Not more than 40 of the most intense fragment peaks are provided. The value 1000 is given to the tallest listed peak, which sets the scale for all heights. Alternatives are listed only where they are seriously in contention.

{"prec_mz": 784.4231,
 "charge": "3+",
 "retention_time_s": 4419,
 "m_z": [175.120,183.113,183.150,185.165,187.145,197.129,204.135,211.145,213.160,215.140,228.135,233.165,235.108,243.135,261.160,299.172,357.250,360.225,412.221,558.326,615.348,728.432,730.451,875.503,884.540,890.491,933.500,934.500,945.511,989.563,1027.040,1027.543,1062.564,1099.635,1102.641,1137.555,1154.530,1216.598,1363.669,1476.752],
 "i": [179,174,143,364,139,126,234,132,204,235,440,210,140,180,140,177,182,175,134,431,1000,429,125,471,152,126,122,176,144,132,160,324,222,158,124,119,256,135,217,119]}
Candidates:
1. AGVAYEDRPIGSFIFLGPTGVGK: confident
Formula: C109H167N27O31 | Calculated mass: 2350.2321 Da | Matched intensity: 63% | Cleavages seen: 11 of 22 | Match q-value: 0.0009 | Order not fixed by the main ion series: A1-V3, E6-S12, P18-T19, G20-V21, G22-K23
Fragment ions: {"int. PI-28": 183.150, "y2": 204.135, "int. PI": 211.145, "b3": 228.135, "int. FI-28": 233.165, "int. AY": 235.108, "int. FI": 261.160, "b4": 299.172, "y4": 360.225, "int. PTGVG": 412.221, "y6": 558.326, "y7": 615.348, "y8": 728.432, "y9": 875.503, "y18^2": 945.511, "y19^2": 1027.040, "y19^2 isotope": 1027.543, "y20^2": 1062.564, "b12": 1216.598, "b13": 1363.669, "b14": 1476.752}

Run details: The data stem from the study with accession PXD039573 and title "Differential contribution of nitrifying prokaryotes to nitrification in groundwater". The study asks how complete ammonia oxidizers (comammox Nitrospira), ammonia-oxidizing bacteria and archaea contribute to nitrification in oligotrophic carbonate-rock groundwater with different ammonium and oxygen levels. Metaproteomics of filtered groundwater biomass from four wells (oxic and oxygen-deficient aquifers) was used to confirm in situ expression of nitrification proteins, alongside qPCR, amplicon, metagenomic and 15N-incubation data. Recorded for this sample: material: groundwater filter biomass (0.2 µm); setting: karstic carbonate rock aquifer groundwater; extract: phenol-chloroform protein extract, in-gel tryptic digest. The peptides come from proteins digested with trypsin. Spectra were acquired by HCD fragmentation; the instrument was Q Exactive HF.